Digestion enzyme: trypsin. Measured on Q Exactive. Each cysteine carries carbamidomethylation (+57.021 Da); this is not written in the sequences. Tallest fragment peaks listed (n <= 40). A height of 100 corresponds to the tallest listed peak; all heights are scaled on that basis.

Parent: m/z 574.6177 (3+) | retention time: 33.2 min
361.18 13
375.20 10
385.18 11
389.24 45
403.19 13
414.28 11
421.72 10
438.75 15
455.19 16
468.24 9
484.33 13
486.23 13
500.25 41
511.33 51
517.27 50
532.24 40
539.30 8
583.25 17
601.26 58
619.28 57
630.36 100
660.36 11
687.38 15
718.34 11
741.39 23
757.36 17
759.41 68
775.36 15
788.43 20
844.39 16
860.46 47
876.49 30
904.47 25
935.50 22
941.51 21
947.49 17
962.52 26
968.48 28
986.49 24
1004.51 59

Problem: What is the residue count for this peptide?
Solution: Residue count: 17.

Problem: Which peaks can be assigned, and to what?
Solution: 517.27 -> y5 | 630.36 -> y6 | 759.41 -> y7 | 860.46 -> y8 | 947.49 -> y9 | 1004.51 -> y10 | 403.19 -> b4 | 532.24 -> b5 | 619.28 -> b6 | 718.34 -> b7 | 775.36 -> b8 | 500.25 -> y5-NH3 | 741.39 -> y7-H2O | 421.72 -> y8-H2O^2 | 986.49 -> y10-H2O | 601.26 -> b6-H2O | 757.36 -> b8-H2O | 844.39 -> b9-H2O | 375.20 -> a4

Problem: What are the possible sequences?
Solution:
1) PGTFESVGSTELQNAGK, 0.99

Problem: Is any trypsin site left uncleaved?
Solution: The peptide contains none.

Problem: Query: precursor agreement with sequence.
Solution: theoretical_mz=574.6162; error=+2.6 ppm.